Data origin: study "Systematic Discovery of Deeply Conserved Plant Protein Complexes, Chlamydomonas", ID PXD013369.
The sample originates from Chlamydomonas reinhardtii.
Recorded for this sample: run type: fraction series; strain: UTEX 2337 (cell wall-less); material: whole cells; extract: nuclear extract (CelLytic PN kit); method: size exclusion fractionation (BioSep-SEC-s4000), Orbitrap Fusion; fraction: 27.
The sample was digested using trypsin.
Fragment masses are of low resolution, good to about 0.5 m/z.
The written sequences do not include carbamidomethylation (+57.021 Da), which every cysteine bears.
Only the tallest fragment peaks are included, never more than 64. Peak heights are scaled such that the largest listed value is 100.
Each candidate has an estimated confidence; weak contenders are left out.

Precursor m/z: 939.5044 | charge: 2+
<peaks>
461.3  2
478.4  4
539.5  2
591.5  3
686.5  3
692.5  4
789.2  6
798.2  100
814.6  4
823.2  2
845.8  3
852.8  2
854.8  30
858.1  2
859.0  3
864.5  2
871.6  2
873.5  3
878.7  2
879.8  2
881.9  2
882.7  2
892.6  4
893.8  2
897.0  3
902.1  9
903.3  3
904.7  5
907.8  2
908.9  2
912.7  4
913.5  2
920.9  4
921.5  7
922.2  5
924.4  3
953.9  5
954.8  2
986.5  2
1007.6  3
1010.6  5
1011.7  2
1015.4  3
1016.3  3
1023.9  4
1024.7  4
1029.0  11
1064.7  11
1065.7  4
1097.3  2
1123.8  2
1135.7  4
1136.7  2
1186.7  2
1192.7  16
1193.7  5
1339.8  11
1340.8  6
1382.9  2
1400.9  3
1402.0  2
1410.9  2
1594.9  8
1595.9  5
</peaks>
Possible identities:
- AVLPSAFGAGDSLTIW(+31.99)LK 90%
PTMs: dioxidation on W16 | Monoisotopic mass: 1876.9935 Da | Mass error: +0.4 ppm | Bonds covered: 11 of 17 | From protein: Peptidase M11 gametolysin domain-containing protein (CHLRE_03g144564v5, A8J363) | Location: 622-639 | Observed mass: 1876.994 Da
Fragment ions:
- 461.3: y(3)-17
- 478.4: y(3)
- 539.5: b(6)
- 591.5: y(4)
- 686.5: b(7)
- 692.5: y(5)
- 798.2: y(15)^2
- 814.6: b(9)
- 854.8: y(16)^2
- 871.6: b(10)
- 892.6: y(7)
- 893.8: y(7) iso1
- 986.5: b(11)
- 1007.6: y(8)
- 1064.7: y(9)
- 1065.7: y(9) iso1
- 1135.7: y(10)
- 1136.7: y(10) iso1
- 1186.7: b(13)
- 1192.7: y(11)
- 1193.7: y(11) iso1
- 1339.8: y(12)
- 1340.8: y(12) iso1
- 1382.9: b(15)-18
- 1400.9: b(15)
- 1402.0: b(15) iso1
- 1594.9: y(15)
- 1595.9: y(15) iso1